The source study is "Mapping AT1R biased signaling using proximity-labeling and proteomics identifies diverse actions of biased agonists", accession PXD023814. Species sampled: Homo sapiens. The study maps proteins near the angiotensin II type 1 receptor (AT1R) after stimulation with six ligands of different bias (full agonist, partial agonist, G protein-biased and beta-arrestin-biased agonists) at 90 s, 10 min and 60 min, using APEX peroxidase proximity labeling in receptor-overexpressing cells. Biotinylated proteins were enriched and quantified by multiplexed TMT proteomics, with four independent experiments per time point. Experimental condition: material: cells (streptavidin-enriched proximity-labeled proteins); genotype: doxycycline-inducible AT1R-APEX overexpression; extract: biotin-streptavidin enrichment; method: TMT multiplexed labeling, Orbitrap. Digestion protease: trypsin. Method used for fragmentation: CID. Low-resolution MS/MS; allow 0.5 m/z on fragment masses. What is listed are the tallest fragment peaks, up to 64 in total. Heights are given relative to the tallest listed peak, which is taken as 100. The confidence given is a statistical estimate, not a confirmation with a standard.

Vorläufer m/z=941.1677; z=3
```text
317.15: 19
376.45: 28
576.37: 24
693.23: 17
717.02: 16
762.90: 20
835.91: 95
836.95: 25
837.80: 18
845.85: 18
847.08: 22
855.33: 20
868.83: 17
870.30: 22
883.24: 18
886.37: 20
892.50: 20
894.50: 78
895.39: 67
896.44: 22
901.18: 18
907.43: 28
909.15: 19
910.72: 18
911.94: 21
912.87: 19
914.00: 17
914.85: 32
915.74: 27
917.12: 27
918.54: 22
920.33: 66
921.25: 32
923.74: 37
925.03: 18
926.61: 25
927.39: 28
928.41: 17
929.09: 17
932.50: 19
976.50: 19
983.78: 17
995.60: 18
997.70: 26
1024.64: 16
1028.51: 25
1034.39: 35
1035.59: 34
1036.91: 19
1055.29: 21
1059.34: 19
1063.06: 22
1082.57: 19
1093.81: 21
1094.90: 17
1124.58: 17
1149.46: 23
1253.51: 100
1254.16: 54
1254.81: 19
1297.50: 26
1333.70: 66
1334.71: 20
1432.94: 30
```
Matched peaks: no assignments
Proposed sequence: no confident match
Observed mass: 2820.481 Da